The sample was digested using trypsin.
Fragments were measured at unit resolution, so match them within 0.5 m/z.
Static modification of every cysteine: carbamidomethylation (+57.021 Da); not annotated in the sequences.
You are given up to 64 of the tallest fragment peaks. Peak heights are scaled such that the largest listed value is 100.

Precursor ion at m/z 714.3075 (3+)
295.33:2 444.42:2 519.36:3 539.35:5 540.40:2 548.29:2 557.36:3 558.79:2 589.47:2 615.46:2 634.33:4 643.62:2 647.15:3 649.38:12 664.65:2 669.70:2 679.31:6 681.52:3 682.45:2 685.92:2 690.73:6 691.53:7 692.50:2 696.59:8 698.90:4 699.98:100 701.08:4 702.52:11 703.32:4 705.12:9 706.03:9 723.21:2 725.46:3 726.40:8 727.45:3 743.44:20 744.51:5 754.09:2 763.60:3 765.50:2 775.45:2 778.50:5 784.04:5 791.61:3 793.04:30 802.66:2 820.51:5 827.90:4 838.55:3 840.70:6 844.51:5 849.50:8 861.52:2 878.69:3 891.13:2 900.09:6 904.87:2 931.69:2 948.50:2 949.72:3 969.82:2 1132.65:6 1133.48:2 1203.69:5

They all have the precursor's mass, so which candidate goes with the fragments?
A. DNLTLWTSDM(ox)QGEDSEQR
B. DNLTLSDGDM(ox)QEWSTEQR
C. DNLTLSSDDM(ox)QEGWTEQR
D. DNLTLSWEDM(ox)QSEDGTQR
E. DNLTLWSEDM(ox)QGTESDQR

DNLTLWTSDM(ox)QGEDSEQR, candidate A.

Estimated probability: 99%
Annotation:
519.36  y(4)
634.33  y(5)
820.51  y(7)
948.50  y(8)
548.29  y(9)(2+)
649.38  y(11)(2+)
699.98  y(12)(2+)
793.04  y(13)(2+)
849.50  y(14)(2+)
900.09  y(15)(2+)
444.42  b(4)
557.36  b(5)
743.44  b(6)
844.51  b(7)
725.46  b(6)-H2O
726.40  b(6)-NH3
727.45  b(6)-NH3+i
744.51  b(6)+i